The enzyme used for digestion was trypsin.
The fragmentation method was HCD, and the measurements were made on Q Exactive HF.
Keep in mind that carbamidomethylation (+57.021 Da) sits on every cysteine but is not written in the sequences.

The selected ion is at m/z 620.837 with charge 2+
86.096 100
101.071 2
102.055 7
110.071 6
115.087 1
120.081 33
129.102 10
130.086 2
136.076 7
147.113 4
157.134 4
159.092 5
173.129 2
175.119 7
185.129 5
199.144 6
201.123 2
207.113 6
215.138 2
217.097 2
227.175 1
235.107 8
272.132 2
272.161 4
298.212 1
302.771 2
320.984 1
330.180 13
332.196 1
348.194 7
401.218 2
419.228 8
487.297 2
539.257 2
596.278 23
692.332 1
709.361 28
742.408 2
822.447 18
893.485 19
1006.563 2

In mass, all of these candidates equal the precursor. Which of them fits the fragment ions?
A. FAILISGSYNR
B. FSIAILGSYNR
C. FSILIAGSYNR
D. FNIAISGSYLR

B, that is, FSIAILGSYNR. b and y ions that find a matching peak: 4 for A, 10 for B, 7 for C and 1 for D.

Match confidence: 99%
Fragment assignments:
ion	m/z
imm(L/I)	86.096
imm(F)	120.081
imm(Y)	136.076
internal-IA-CO	157.134
internal-SI-CO	173.129
y1	175.119
internal-IA	185.129
internal-SI	201.123
a2	207.113
b2-H2O	217.097
internal-IL	227.175
b2	235.107
y2-NH3	272.132
internal-SIA	272.161
internal-IAI	298.212
b3-H2O	330.180
b3	348.194
b4-H2O	401.218
b4	419.228
y4	539.257
y5	596.278
y6-NH3	692.332
y6	709.361
y7	822.447
y8	893.485
y9	1006.563